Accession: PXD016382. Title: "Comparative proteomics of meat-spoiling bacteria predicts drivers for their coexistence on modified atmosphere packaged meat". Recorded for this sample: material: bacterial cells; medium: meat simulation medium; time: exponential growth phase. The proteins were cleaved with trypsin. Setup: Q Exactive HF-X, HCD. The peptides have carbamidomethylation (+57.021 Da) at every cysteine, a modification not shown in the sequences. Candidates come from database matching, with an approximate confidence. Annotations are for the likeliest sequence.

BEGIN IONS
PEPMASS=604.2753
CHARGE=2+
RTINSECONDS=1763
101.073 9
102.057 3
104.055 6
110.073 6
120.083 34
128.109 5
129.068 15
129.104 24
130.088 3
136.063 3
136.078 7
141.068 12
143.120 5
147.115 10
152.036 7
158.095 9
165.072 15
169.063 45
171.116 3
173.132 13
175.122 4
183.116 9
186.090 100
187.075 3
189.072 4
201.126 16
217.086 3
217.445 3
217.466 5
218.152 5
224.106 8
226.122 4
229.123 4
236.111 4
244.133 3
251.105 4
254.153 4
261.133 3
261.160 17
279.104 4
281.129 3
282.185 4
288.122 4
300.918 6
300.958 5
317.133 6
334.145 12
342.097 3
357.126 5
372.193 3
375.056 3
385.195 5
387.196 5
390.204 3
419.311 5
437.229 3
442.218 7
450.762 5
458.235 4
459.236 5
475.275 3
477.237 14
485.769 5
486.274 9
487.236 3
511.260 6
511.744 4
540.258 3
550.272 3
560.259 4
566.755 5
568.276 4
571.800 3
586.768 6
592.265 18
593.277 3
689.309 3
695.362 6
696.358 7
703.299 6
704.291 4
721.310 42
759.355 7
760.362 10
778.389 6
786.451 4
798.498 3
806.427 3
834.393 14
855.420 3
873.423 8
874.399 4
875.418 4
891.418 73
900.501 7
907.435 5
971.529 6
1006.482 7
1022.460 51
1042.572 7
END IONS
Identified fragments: y1 = 147.115; y2 = 261.160; y3 = 390.204; y4 = 477.237; y5 = 592.265; y6 = 721.310; y7 = 834.393; y8 = 891.418; y9 = 1022.460; b2 = 186.090; b3 = 317.133; b5 = 487.236; y1-H2O = 129.104; y1-NH3 = 130.088; y2-NH3 = 244.133; y3-H2O = 372.193; y5-NH3 2+ = 288.122; y6-H2O = 703.299; y8-NH3 = 874.399; y10-H2O 2+ = 566.755; b2-NH3 = 169.063; b4-NH3 = 357.126; a2 = 158.095; GI-CO internal = 143.120; GI internal = 171.116; MG internal = 189.072; SE internal = 217.086; Q immonium = 101.073; E immonium = 102.057; M immonium = 104.055
Interpretation: GQMGIEDSENK (confident, 99%)
Chemical formula: C47H78N14O21S; Calculated monoisotopic mass: 1206.5187 Da; Intensity explained: 54%; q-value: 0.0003; Taxon: Brochothrix thermosphacta